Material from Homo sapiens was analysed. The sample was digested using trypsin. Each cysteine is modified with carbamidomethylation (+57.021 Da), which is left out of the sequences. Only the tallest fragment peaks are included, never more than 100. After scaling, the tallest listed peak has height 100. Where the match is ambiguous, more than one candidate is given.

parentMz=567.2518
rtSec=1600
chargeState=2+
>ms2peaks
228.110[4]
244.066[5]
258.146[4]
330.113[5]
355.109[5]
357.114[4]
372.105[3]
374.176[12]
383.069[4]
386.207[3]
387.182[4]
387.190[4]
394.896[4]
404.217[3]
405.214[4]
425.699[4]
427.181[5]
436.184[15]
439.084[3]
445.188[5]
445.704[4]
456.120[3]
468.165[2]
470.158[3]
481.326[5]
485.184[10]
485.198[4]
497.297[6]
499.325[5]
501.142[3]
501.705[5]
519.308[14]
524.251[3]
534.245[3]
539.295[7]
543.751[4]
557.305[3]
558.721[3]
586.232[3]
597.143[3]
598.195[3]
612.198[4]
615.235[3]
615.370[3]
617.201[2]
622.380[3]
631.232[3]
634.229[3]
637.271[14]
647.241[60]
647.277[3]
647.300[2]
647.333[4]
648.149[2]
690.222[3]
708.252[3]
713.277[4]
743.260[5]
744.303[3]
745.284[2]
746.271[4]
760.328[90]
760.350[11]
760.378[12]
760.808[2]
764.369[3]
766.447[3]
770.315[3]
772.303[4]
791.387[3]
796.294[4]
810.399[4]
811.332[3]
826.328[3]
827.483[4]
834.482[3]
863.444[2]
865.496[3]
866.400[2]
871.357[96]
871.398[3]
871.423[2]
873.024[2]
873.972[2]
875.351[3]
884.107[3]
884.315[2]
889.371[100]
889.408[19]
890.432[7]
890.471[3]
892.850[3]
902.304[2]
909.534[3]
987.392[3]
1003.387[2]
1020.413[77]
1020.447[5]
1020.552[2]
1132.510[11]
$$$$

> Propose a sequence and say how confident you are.
LMEIY[Phospho]QEK [99%]

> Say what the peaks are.
* 258.146 = y(2)-18
* 374.176 = b(3)
* 386.207 = y(3)-18
* 387.190 = y(3)-17
* 404.217 = y(3)
* 436.184 = y(6)-18^2
* 445.188 = y(6)^2
* 485.184 = internal-IY[Phospho]Q
* 501.142 = internal-Y[Phospho]QE
* 501.705 = y(7)-18^2
* 617.201 = internal-MEIY[Phospho]
* 647.241 = y(4)
* 760.328 = y(5)
* 871.357 = y(6)-18
* 889.371 = y(6)
* 987.392 = b(7)
* 1003.387 = y(7)-17
* 1020.413 = y(7)

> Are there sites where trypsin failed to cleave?
The peptide contains none.

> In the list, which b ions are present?
b3 and b7.

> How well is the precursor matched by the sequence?
Referenced to the computed m/z of 567.2511, the error is +1.3 ppm.

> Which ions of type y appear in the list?
y3, y4, y5, y6 and y7.